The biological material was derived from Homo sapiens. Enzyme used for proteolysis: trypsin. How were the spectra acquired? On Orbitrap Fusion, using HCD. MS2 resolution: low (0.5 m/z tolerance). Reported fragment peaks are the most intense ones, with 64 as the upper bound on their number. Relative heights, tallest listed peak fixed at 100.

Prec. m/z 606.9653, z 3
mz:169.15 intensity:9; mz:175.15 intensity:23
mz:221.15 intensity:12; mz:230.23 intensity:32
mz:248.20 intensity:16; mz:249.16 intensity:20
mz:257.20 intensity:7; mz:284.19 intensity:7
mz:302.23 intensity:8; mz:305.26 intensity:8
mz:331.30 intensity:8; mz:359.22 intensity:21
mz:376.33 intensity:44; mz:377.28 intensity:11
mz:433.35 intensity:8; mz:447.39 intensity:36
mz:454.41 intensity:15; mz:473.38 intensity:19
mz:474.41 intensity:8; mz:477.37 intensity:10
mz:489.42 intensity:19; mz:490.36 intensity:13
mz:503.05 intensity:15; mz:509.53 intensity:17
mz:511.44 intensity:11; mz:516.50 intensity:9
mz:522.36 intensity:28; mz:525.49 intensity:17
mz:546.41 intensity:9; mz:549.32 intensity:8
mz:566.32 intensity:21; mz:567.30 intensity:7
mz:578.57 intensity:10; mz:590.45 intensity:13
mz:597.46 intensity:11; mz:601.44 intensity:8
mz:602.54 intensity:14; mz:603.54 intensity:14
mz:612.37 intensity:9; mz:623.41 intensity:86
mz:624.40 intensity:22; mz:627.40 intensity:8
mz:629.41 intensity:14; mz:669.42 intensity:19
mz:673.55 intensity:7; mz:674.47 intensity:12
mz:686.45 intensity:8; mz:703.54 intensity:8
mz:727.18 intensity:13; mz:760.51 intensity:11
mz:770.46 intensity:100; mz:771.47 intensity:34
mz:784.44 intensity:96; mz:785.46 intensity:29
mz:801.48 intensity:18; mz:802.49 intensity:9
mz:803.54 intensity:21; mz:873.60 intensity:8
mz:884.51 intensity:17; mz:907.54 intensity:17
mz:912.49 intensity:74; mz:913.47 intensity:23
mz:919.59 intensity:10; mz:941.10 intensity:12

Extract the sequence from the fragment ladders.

From precursor m/z 606.9653 and charge 3+, the neutral mass comes to 1817.874 Da.

Here is the y series, read from the C-terminus and starting from water plus a proton (19.018):
y1 175.15: +156.13 = R
y ion 566.32: +391.17 = a gap (residues unknown)
y ion 623.41: +57.09 = G
y ion 770.46: +147.05 = F
y ion 907.54: +137.08 = H
What remains between the final y ion and the whole peptide (MH+)? 911.34 = a gap (residues unknown)

Start at 1.007 (a proton) and follow the b series from the N-terminus:
b1 359.22: +358.21 = E with the terminal +229.16
b2 522.36: +163.14 = Y
b3 669.42: +147.06 = F
b4 784.44: +115.02 = D
b5 912.49: +128.05 = Q

These singly charged ions give only part of the sequence: [TMT6plex]-EYFDQHFG[391.17 Da]R.

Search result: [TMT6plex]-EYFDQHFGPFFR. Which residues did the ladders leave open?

PFF weighs 391.190, for the gap of 391.17.
Its calculated mass is 1817.873 Da, and the precursor gives 1817.874.

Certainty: high
Labelled peaks: 175.15 (y1+), 305.26 (y2-NH3+), 331.30 (a1+), 359.22 (b1+), 454.41 (y7++), 522.36 (b2+), 525.49 (b6++), 549.32 (y4-NH3+), 566.32 (y4+), 567.30 (y4+ M+1), 623.41 (y5+), 624.40 (y5+ M+1), 627.40 (b8++), 669.42 (b3+), 770.46 (y6+), 771.47 (y6+ M+1), 784.44 (b4+), 785.46 (b4+ M+1), 884.51 (a5+), 907.54 (y7+), 912.49 (b5+), 913.47 (b5+ M+1)